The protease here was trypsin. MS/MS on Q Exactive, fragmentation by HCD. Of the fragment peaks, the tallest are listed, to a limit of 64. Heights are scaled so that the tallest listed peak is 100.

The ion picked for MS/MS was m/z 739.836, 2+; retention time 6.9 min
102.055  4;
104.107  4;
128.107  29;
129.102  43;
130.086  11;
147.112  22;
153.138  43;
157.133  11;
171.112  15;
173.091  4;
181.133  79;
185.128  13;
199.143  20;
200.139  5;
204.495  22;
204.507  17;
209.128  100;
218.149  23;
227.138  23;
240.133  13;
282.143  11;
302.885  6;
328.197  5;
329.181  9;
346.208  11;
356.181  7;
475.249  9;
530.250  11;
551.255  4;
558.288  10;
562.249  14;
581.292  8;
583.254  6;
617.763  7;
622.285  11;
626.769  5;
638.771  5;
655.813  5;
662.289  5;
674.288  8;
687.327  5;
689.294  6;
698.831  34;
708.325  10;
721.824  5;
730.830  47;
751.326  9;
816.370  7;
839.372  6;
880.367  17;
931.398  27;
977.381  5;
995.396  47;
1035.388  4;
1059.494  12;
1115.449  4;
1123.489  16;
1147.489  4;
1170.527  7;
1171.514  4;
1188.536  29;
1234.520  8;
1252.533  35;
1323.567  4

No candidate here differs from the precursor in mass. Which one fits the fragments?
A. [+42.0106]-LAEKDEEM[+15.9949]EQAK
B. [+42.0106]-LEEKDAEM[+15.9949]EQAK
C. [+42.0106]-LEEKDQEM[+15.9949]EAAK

A, sequence [+42.0106]-LAEKDEEM[+15.9949]EQAK. Matching b and y ions: 16 for A, 8 for B and 4 for C.

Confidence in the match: probable
Fragment annotation:
102.06,imm E
128.11,a1+
129.10,y1-H2O+
130.09,y1-NH3+
147.11,y1+
199.14,a2+
200.14,y2-H2O+
209.13,b2-H2O+
218.15,y2+
227.14,b2+
328.20,y3-H2O+
329.18,y3-NH3+
346.21,y3+
356.18,b3+
475.25,y4+
530.25,y9-CH4SO++
558.29,y5-CH4SO+
562.25,y9++
581.29,b5-H2O+
617.76,y10-H2O++
622.29,y5+
626.77,y10++
662.29,y11++
687.33,y6-CH4SO+
730.83,precursor-H2O++
751.33,y6+
816.37,y7-CH4SO+
839.37,b7-H2O+
880.37,y7+
931.40,y8-CH4SO+
977.38,y8-H2O+
995.40,y8+
1059.49,y9-CH4SO+
1115.45,b9-H2O+
1123.49,y9+
1188.54,y10-CH4SO+
1234.52,y10-H2O+
1252.53,y10+
1323.57,y11+